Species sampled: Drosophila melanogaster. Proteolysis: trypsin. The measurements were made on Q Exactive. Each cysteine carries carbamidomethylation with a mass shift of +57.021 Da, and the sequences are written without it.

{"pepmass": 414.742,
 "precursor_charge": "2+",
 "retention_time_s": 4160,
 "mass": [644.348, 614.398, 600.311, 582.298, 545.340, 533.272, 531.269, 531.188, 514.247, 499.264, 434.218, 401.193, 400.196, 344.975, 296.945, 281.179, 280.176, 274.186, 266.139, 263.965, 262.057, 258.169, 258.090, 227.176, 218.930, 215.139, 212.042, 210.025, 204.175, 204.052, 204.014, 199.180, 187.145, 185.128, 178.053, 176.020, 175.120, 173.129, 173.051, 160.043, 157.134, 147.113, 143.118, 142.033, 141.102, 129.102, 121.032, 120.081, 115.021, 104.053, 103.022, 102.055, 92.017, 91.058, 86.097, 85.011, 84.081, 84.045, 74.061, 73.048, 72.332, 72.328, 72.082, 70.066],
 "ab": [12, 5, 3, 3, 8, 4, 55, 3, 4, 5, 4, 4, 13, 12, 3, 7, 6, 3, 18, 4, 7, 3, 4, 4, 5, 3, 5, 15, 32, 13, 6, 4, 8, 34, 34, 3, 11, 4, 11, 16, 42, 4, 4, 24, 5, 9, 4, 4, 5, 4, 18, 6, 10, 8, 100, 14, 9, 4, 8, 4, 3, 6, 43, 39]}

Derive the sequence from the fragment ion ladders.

For the precursor at m/z 414.742 in charge state 2+, the neutral mass is 827.469 Da.

The y series is read from the C-terminus and starts from water plus a proton (19.018):
y1 175.120: +156.102 = R
y2 274.186: +99.066 = V
y3 434.218: +160.032 = C(+57.02)
y4 531.269: +97.051 = P
y5 644.348: +113.079 = L/I
From the last y ion to the intact peptide (MH+): 184.13 = maybe A + L/I; order not shown

Result: [184.13 Da]LPCVR, incomplete where a mass is shown. Each L may be isoleucine.

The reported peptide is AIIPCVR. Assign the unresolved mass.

184.13 Da is AI, whose residues add up to 184.121.
The peptide's calculated mass is 827.469 Da.

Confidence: high
Assignments: 175.120 y1 | 274.186 y2 | 434.218 y3 | 531.269 y4 | 266.139 y4²⁺ | 644.348 y5 | 185.128 b2 | 514.247 y4-NH3 | 157.134 a2 | 199.180 int. II-CO | 227.176 int. II | 258.090 int. PC | 70.066 imm(P) | 72.082 imm(V) | 86.097 imm(L/I)